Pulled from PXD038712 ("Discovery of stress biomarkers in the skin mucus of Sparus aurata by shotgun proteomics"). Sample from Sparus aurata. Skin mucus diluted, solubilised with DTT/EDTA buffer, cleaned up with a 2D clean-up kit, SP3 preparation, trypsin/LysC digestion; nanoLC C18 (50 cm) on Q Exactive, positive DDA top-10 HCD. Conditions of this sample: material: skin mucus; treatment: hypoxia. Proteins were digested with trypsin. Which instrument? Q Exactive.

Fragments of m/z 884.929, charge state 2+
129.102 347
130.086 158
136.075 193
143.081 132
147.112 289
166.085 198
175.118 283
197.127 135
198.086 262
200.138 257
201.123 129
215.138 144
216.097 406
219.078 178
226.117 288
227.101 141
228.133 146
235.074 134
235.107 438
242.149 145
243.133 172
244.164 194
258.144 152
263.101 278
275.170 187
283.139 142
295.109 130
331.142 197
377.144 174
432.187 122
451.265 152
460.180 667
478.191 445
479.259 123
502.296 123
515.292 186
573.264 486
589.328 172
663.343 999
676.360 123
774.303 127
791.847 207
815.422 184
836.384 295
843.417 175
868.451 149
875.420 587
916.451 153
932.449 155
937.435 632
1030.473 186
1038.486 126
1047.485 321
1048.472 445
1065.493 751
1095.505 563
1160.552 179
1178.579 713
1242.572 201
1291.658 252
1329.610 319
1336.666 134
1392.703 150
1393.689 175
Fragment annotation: [(147.112, "y(1)"), (275.170, "y(2)"), (502.296, "y(4)"), (589.328, "y(5)"), (676.360, "y(6)"), (836.384, "y(7)"), (937.435, "y(8)"), (1065.493, "y(9)"), (1178.579, "y(10)"), (1291.658, "y(11)"), (1392.703, "y(12)"), (263.101, "b(2)"), (377.144, "b(3)"), (478.191, "b(4)"), (129.102, "y(1)-H2O"), (130.086, "y(1)-NH3"), (258.144, "y(2)-NH3"), (1047.485, "y(9)-H2O"), (1048.472, "y(9)-NH3"), (460.180, "b(4)-H2O"), (573.264, "b(5)-H2O"), (235.107, "a(2)"), (197.127, "int(TL-H2O)"), (200.138, "int(NI-CO)"), (215.138, "int(TL)"), (228.133, "int(NI)"), (242.149, "int(IQ)")]
Peptide matches:
- DFNTLIQTC(+57.02)SSNIQK, probability 0.99
Observed mass: 1767.843 Da
Residues the ladder does not order: D1-F2, N12-I13
Probably co-isolated: TGGPQSFGYPDPDYLR, 2+, precursor 885.41. Ions: y(1) 175.118, b(3) 216.097, y(3) 451.265, y(5) 663.343, y(7) 875.420, y(8) 1038.486, y(9) 1095.505, y(10) 1242.572, y(11) 1329.610